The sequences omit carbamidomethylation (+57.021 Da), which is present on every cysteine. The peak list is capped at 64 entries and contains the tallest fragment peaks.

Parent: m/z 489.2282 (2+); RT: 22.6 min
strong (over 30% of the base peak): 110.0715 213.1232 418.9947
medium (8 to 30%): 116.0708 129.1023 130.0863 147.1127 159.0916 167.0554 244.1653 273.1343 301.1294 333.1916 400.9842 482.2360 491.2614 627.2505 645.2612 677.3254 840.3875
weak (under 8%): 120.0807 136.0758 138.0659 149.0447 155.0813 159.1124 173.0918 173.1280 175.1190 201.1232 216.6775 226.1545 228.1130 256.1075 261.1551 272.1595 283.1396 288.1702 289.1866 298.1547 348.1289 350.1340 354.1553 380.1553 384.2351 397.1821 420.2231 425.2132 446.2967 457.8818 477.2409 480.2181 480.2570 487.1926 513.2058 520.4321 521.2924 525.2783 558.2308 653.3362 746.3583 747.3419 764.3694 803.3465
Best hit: HYADASWK
Match confidence: 99%
Modified residues: none | Molecular formula: C45H60N12O13 | Precursor mass error: +1.6 ppm | Intensity explained: 44% | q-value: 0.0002 | Protein match: 5'-3' exoribonuclease 1 (A0A0F7SRN3) | Taxon: Phaffia rhodozyma | Observed mass: 976.442 Da | Stretches of unproven order: A3-D4
Explained peaks:
y_1 +K 147.1127
y_2 +W 333.1916
y_3 +S 420.2231
y_4 +A 491.2614
y_6 +AD 677.3254
y_7 +Y 840.3875
b_2 +HY 301.1294
b_4 +AD 487.1926
b_5 +A 558.2308
b_6 +S 645.2612
y_1-H2O 129.1023
y_1-NH3 130.0863
b_3-H2O 354.1553
b_6-H2O 627.2505
a_2 273.1343
precursor-H2O 2+ 480.2181
internal-YAD 350.1340
immonium H 110.0715
immonium Y 136.0758
immonium W 159.0916

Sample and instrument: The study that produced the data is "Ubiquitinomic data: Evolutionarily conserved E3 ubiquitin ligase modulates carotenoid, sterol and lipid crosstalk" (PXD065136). Species of origin: Phaffia rhodozyma. The sample: strain: CBS 6938; genotype: wild type; material: cells; time: 12 h culture; extract: K-ε-GG ubiquitin remnant peptide enrichment. Protein cleavage by trypsin. Spectra from Q Exactive HF-X, fragmentation method HCD.